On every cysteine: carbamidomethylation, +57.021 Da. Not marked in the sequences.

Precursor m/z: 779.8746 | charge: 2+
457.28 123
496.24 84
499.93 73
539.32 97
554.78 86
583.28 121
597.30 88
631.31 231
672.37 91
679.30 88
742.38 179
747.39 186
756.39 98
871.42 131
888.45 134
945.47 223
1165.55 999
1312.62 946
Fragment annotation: 457.28 -> b4 | 672.37 -> b6 +SQ | 888.45 -> b8 +SE | 945.47 -> b9 +G | 554.78 -> b10++ +Y | 1165.55 -> b11 +G | 583.28 -> b11++ | 1312.62 -> b12 +F | 742.38 -> b7-NH3 | 871.42 -> b8-NH3
First choice: NKLTSQSEGYGFVE (confident, 99%)
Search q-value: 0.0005
Specificity: one end was not made by the enzyme

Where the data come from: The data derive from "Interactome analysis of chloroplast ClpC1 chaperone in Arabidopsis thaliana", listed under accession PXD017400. Taxonomy: Arabidopsis thaliana. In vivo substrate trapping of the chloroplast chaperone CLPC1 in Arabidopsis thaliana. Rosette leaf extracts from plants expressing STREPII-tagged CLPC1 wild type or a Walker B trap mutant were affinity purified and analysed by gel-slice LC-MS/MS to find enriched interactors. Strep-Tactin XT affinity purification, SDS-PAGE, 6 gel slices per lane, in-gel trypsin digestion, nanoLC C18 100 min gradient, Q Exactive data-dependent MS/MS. Sample conditions: material: rosette leaf, StrepTactin affinity eluate. Digest: trypsin. Tandem mass spectra were obtained on Q Exactive.